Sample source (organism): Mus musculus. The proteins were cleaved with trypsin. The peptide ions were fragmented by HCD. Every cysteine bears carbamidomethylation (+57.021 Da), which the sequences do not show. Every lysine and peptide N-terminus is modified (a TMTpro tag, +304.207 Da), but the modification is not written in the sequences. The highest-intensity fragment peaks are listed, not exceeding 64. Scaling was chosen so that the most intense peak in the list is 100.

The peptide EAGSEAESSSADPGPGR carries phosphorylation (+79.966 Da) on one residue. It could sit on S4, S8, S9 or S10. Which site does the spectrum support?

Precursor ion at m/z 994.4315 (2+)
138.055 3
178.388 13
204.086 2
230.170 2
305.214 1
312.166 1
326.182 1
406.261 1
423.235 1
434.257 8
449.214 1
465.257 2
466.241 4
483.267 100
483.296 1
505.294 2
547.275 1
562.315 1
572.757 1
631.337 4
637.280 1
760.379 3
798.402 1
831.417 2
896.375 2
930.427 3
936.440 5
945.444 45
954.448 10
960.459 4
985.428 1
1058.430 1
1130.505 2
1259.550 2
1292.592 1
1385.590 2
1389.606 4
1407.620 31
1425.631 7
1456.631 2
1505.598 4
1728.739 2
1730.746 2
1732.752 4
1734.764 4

The modification is on S4: EAGS(+79.97)EAESSSADPGPGR. y10 at 930.427, y12 at 1130.505 and y13 at 1259.550 can be explained by S4 but not by S8. Modification at S4 explains y10 at 930.427, y12 at 1130.505 and y13 at 1259.550; modification at S9 does not. The ions y10 at 930.427, y12 at 1130.505 and y13 at 1259.550 fit S4 and not S10.

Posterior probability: 0.99
Fragment annotation: {"305.214": "intact tag", "312.166": "y3-NH3", "406.261": "a1", "434.257": "b1", "466.241": "y5-NH3", "483.267": "y5", "505.294": "b2", "562.315": "b3", "631.337": "b4-H3PO4", "760.379": "b5-H3PO4", "831.417": "b6-H3PO4", "930.427": "y10", "945.444": "p-H3PO4++", "960.459": "b7-H3PO4", "985.428": "p-H2O++", "1058.430": "b7", "1130.505": "y12", "1259.550": "y13", "1292.592": "b11-H3PO4", "1385.590": "y15-H3PO4", "1407.620": "b12-H3PO4", "1456.631": "y16-H3PO4", "1505.598": "b12"}